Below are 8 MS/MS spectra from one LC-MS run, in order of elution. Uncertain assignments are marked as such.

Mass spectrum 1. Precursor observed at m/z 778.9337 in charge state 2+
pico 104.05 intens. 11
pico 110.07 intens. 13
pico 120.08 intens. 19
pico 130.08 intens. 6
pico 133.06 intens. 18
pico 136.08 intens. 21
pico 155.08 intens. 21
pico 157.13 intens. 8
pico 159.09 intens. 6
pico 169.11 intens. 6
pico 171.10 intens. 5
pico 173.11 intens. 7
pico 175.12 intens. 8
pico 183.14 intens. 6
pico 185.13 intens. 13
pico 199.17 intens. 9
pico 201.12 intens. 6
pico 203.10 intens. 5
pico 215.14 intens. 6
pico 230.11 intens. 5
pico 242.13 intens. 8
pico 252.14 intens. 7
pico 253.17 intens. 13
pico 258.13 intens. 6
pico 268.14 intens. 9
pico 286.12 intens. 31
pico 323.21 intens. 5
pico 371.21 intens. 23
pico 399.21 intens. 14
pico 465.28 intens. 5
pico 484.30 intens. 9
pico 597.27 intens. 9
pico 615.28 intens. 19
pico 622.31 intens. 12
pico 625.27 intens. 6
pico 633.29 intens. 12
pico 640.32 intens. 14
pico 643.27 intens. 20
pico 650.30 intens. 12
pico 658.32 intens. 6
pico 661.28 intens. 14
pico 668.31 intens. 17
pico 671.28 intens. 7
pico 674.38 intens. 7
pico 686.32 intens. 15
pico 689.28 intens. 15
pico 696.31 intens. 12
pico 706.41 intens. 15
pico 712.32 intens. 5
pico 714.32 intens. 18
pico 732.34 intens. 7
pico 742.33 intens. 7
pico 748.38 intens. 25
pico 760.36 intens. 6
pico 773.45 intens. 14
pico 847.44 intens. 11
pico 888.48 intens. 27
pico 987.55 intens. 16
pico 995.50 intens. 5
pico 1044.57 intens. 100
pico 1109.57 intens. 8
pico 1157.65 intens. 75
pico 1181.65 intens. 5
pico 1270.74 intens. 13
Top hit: GPMIIGVDVIEGSLR at M+1
Reliability: 99%
Mods: none | Order taken from the database: G1-P2, I10-L14
Labelled peaks: imm. M 104.05; b2 155.08; y1 175.12; a3 258.13; b3 286.12; a4 371.21; b4 399.21; y6 674.38; y7 773.45; y8 888.48; y9 987.55; y10 1044.57; y11 1157.65; y12 1270.74

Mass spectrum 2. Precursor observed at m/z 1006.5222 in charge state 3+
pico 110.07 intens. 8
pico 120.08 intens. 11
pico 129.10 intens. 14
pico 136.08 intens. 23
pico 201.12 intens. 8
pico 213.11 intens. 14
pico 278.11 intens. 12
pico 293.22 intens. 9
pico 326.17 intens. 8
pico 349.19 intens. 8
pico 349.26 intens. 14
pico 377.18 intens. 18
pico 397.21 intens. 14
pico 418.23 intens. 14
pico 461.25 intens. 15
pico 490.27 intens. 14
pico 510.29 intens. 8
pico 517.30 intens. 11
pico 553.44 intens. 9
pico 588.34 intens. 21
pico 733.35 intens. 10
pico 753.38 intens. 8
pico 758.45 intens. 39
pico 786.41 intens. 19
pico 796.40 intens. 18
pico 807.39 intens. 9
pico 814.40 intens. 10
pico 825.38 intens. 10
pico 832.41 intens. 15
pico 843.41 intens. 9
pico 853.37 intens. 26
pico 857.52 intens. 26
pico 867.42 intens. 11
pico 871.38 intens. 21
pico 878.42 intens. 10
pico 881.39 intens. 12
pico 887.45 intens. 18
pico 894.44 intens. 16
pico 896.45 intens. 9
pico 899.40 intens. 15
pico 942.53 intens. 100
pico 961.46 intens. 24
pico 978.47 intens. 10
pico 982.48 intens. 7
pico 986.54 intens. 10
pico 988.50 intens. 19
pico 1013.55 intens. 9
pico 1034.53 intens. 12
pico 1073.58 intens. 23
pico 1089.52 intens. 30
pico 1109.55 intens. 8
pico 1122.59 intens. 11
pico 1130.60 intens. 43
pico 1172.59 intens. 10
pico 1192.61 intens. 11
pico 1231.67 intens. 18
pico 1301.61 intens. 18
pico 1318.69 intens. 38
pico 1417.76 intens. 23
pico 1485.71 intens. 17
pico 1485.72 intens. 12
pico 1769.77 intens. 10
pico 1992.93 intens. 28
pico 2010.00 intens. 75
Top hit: GGYVLQDVEQPDIAIVSTGSEVGIAVEAAK at M+2
Reliability: 99%
Mods: none | Order taken from the database: G1-Y3, Q6-D7, P11-D12, I13-A14, G23-I24, E27-K30
Labelled peaks: y1-H2O 129.10; imm. Y 136.08; y2-NH3 201.12; b3 278.11; int(PDI) 326.17; a4 349.19; b4 377.18; int(PDIA) 397.21; y4 418.23; b5 490.27; int(PDIAI) 510.29; y5 517.30; y6 588.34; b7 733.35; y8 758.45; b8-H2O 814.40; b8 832.41; y9 857.52; b9 961.46; y10 986.54; y11 1073.58; b10 1089.52; y12 1130.60; y13 1231.67; b12 1301.61; y14 1318.69; y15 1417.76; b14 1485.72

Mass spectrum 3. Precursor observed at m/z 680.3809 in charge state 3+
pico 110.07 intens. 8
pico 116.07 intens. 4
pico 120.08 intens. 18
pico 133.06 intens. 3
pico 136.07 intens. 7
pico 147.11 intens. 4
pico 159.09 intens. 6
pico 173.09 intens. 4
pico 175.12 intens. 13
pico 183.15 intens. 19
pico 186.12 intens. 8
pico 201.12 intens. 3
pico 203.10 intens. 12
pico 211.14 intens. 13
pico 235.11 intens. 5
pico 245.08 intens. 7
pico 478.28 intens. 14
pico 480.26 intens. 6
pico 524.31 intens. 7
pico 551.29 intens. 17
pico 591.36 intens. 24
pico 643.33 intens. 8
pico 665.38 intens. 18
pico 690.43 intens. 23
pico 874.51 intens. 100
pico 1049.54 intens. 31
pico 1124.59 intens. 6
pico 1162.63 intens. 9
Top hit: HGVLALVDEDLPIIAFGTR at M+3
Reliability: 90%
Mods: none | Order taken from the database: H1-A5, D8-D10, P12-I14, F16-T18
Labelled peaks: imm. H 110.07; y1 175.12; int(LP) 211.14; int(DE) 245.08; b5 478.28; y4 480.26; y5 551.29; b6 591.36; b7 690.43; y8 874.51; b10 1049.54; b11 1162.63

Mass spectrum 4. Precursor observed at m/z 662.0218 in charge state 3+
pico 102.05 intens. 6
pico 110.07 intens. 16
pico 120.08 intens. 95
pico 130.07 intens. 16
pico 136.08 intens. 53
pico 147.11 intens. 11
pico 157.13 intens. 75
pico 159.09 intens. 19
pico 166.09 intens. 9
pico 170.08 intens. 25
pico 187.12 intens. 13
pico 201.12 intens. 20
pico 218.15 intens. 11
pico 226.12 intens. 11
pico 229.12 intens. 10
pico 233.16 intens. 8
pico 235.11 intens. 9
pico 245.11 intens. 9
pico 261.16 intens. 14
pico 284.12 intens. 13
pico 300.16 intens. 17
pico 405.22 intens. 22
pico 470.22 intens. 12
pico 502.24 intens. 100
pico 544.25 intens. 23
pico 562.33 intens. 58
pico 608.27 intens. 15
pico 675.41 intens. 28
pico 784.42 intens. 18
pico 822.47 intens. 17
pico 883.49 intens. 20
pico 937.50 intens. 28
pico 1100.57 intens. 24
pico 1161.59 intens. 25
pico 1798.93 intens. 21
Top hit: AIDINKEVYDFLATATAK at M+1
Reliability: 99%
Mods: none | Order taken from the database: A1-I2, I4-E7, A13-T16
Labelled peaks: imm. F 120.08; imm. Y 136.08; y1 147.11; a2 157.13; y2-NH3 201.12; y2 218.15; int(ID) 229.12; int(FL-CO) 233.16; int(FL) 261.16; b3 300.16; y6 562.33; y7 675.41; b7 784.42; y8 822.47; b8 883.49; y9 937.50; y10 1100.57; b10 1161.59; y16 1798.93

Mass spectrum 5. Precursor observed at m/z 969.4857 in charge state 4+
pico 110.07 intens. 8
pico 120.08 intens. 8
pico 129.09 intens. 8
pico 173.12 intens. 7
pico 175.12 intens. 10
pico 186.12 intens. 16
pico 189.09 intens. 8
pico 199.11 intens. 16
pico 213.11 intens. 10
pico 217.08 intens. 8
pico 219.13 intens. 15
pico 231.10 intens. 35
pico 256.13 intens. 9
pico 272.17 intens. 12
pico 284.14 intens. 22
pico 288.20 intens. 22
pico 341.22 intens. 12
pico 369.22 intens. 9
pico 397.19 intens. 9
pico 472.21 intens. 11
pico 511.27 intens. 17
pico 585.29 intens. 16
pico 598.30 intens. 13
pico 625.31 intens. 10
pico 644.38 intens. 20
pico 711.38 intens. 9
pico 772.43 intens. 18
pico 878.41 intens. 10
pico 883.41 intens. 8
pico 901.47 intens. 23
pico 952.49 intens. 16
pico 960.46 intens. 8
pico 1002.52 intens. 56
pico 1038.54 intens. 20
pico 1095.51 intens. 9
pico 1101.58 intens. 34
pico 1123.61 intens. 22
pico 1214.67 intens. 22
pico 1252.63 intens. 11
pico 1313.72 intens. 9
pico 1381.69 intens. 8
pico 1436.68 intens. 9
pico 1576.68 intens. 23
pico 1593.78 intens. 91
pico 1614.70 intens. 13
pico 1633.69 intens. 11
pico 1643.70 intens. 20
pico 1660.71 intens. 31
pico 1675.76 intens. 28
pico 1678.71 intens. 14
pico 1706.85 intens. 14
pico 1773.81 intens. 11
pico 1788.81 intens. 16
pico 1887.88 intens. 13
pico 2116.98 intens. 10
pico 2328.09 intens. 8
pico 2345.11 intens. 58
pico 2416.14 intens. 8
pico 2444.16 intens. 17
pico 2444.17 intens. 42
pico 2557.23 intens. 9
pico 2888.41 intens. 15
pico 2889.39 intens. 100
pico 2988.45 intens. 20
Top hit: TDPTGISTIVPMASHVDQTEHDLDVLVTEQGLADLR at M+1
Reliability: 90%
Mods: none | Order taken from the database: T1-D2, P3-I6, S7-I9, P11-D24, G31-D34
Labelled peaks: imm. H 110.07; y1 175.12; a2 189.09; b2 217.08; int(PTG) 256.13; y2 288.20; b6 585.29; y6 644.38; y7 772.43; y8 901.47; y9 1002.52; y10 1101.58; y11 1214.67; y12 1313.72; b27++ 1436.68; y26 2889.39; y27 2988.45

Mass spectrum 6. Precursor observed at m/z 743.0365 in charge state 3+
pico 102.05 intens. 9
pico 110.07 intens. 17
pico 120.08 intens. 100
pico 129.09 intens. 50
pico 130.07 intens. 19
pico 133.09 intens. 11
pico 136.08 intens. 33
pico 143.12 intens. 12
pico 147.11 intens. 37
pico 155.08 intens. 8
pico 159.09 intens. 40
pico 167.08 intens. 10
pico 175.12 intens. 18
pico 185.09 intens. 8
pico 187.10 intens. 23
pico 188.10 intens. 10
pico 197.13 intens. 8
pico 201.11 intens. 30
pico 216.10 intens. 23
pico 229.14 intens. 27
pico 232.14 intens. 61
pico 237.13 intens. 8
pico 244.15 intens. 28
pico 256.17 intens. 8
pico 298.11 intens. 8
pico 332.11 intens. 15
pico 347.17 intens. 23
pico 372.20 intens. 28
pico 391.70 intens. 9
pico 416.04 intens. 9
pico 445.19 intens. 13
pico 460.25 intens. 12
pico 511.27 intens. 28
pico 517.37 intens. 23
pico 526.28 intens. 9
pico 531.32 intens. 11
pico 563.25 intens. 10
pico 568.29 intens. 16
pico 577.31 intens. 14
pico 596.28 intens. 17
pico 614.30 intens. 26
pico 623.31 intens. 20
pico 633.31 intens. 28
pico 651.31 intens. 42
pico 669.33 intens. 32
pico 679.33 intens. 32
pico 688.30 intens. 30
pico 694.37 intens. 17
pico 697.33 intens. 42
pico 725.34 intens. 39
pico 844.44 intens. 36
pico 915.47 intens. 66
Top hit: NTN[+0.9840]GSQFFITTVATPWLDGR at M+1
Reliability: 55%
Other contenders: NTNGSQFFITTVATPWLDGR at M+2 (confidence 25%)
Labelled peaks (best match): imm. F 120.08; imm. W 159.09; y1 175.12; a2 188.10; b2 216.10; y2 232.14; y3 347.17; y6++ 372.20; y4 460.25; y7 844.44; y8 915.47

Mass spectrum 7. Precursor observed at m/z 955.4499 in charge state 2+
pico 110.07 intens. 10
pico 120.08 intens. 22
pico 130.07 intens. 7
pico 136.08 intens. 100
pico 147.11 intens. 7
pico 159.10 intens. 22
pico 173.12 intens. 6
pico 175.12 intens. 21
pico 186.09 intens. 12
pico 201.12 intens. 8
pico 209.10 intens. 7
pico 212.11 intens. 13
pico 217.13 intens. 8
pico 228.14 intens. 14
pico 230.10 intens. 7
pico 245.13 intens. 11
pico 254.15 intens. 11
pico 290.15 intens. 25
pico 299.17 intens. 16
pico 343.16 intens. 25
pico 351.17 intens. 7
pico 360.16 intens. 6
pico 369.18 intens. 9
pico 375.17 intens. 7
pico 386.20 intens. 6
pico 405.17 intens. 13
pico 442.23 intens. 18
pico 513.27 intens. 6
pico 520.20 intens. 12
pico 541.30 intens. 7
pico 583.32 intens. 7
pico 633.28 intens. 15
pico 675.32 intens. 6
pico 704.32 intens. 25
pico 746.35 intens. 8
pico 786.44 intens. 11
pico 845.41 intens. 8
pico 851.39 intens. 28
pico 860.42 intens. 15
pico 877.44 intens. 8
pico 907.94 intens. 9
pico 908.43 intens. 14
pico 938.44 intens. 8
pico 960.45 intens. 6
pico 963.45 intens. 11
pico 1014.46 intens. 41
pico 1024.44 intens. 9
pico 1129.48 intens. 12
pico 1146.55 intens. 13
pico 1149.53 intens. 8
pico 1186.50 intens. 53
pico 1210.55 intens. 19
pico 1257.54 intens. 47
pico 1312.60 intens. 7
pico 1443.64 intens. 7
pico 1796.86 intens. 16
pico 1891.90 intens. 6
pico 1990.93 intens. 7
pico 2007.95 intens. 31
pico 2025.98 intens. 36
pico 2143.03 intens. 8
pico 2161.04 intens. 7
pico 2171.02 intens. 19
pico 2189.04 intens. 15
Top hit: INDPFISVDYAAYM[+15.9949]FK
Reliability: 75%
Labelled peaks: imm. F 120.08; imm. Y 136.08; b2 228.14; b3 343.16; int(DPF) 360.16; y5 675.32; y6 746.35; y8-CH4SO 960.45; y8 1024.44; b10-H2O 1146.55; y10 1210.55

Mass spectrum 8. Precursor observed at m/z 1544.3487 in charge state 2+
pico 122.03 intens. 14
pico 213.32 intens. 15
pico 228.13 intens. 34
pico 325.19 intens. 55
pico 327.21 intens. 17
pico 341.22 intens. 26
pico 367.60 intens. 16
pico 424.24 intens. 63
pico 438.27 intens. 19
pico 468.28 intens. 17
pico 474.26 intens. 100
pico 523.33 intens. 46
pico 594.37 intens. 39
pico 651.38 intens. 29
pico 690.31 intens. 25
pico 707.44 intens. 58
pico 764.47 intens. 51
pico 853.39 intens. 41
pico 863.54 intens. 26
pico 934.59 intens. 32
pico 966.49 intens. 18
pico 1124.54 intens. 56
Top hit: LNIPINVVALINDTTGTLVASLYTDPETK at M+2
Reliability: 85%
Mods: none | Order taken from the database: L1-N2, I5-V7, A9-V19, A20-S21, Y23-D25, P26-K29
Labelled peaks: b2 228.13; int(NIP) 325.19; int(INV) 327.21; b3 341.22; b4 438.27; y4 474.26; int(PINVV) 523.33; int(PINVVA) 594.37; b7 764.47; y7 853.39; b8 863.54; y8 966.49; y10 1124.54

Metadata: Proteolytic enzyme: trypsin.